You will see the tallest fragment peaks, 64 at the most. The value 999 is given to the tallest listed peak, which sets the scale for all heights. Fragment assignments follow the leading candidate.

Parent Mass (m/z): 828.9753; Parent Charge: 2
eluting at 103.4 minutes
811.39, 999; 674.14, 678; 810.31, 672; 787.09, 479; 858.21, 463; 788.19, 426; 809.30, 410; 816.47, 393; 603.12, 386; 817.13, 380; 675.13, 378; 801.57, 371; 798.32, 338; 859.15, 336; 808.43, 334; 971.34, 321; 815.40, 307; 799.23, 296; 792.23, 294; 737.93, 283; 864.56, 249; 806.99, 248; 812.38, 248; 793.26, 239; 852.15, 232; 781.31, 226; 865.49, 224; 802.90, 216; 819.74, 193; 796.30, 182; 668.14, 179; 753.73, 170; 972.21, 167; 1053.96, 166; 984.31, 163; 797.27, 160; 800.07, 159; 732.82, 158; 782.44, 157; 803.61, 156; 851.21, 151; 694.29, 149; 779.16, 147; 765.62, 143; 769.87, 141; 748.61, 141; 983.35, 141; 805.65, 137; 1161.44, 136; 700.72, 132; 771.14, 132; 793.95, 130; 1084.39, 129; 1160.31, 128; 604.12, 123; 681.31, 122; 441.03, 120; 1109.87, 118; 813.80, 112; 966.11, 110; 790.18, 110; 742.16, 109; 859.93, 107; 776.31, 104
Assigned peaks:
| m/z | ion |
|---|---|
| 603.12 | y5 |
| 674.14 | y6 +A |
| 858.21 | y8 +AL |
| 971.34 | y9 +L |
| 1084.39 | y10 +L |
| 983.35 | b10 |
| 668.14 | b7-H2O |
| 781.31 | b8-H2O |
| 819.74 | precursor-H2O 2+ |
| 604.12 | y5 iso1 |
| 675.13 | y6 iso1 |
| 972.21 | y9 iso1 |
Top candidate: VGTLDSLLALADDLIK (confidence 0.99)
Calculated monoisotopic mass: 1655.9346 Da
Error: +0.9 ppm
Bond coverage: 5 of 15
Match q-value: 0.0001
Neutral mass: 1655.936 Da
Residues whose order the peaks leave open: V1-S6, A9-L10, D12-K16

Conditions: Protease for the digest: trypsin. Fragmentation was done with CID. Fragment tolerance: 0.5 m/z.